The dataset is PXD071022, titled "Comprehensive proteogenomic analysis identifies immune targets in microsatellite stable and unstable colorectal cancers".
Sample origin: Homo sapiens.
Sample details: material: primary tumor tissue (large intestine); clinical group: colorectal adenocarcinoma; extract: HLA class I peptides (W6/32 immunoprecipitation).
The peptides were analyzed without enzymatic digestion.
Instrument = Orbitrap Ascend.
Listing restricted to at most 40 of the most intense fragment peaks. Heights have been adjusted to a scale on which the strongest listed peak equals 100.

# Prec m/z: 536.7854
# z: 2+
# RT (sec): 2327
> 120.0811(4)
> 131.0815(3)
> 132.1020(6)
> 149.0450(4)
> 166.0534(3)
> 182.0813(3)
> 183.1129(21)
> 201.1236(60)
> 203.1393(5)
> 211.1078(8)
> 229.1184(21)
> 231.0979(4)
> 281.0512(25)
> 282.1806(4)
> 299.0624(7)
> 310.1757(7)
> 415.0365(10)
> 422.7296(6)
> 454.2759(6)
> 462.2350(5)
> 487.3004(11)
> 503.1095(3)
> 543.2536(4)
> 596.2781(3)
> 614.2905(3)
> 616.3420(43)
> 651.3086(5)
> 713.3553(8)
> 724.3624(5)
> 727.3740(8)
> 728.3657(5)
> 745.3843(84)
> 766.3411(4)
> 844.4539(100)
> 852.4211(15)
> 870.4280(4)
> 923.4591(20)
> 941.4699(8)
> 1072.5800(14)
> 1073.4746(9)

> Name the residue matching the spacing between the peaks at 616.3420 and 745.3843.
The residue matching the gap of 129.0423 is glutamate (E), residue mass 129.0426.

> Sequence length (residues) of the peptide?
9 residues long.

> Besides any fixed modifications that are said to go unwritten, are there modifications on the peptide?
None.

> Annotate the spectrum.
y1 +I (132.10), y2 +A (203.14), y4 +RQ (487.30), y5 +E (616.34), y6 +E (745.38), y7 +V (844.45), y7 2+ (422.73), b2 +EV (229.12), b7 (870.43), b8 +A (941.47), y6-H2O (727.37), b2-H2O (211.11), b3-H2O (310.18), b6-H2O (724.36), b7-H2O (852.42), b8-H2O (923.46), b8-H2O 2+ (462.24), a2 (201.12), EERQ internal (543.25)

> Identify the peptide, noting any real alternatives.
EVVEERQAI
Confidence in the match: high

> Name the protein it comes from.
Major vault protein (MVP, Q14764), residues 372 to 380.

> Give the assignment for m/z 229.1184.
That peak, m/z 229.1184, is b2: the first 2 residues (EV), charge 1+.

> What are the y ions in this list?
y1, y2, y4, y5, y6 and y7.

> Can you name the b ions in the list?
b2, b7 and b8.